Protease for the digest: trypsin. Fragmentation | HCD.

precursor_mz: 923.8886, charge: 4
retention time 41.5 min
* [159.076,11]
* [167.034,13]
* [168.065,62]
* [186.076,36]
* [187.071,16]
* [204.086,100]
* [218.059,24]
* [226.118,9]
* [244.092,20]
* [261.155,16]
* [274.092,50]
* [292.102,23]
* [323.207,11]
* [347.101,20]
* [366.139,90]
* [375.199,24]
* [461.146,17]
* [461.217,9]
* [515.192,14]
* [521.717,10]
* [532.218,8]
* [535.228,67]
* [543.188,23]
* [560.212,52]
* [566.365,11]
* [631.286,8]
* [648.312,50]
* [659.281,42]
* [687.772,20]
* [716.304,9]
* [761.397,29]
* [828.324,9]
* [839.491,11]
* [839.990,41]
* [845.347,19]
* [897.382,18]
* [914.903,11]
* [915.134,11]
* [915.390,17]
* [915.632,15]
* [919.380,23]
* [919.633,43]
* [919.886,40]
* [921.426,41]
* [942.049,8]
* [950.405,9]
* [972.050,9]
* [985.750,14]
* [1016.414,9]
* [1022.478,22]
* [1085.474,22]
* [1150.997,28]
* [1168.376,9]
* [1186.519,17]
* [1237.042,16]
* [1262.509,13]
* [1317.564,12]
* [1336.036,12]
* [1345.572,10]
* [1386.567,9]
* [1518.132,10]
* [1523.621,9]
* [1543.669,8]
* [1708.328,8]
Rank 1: C[Carbamidomethyl]GENVVGEGTGC[Carbamidomethyl]TAMDQVFHVDC[Carbamidomethyl]FTC[Carbamidomethyl]IIC[Carbamidomethyl]NNK
Estimated probability: 99%
Not ruled out: none
Modifications: carbamidomethylation on C1, carbamidomethylation on C12, carbamidomethylation on C23, carbamidomethylation on C26 and carbamidomethylation on C29 | Molecular formula: C150H234N44O53S6 | Theoretical neutral mass: 3691.5292 Da | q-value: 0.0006 | Precursor neutral mass: 3691.525 Da | Order taken from the database: C1-G2, G9-T10, G11-C12, D16-H20, V21-C23, N31-K32
Interpreted peaks: [(159.076, "int. GT"), (187.071, "int. GE"), (218.059, "b2"), (244.092, "int. EN"), (261.155, "y2"), (347.101, "b3"), (375.199, "y3"), (461.146, "b4"), (461.217, "y7++"), (532.218, "a5"), (535.228, "y4"), (543.188, "b5-NH3"), (560.212, "b5"), (631.286, "y5-NH3"), (648.312, "y5"), (659.281, "b6"), (716.304, "b7"), (761.397, "y6"), (828.324, "b8-NH3"), (845.347, "b8"), (897.382, "y22+++"), (919.380, "prec-H2O++++"), (919.633, "prec-NH3++++"), (919.886, "prec-NH3++++ iso1"), (921.426, "y7"), (1022.478, "y8"), (1085.474, "y17++"), (1150.997, "y18++"), (1186.519, "y19++"), (1237.042, "y20++"), (1262.509, "b23++"), (1336.036, "b24++"), (1345.572, "y22++"), (1386.567, "b25++"), (1543.669, "y12")]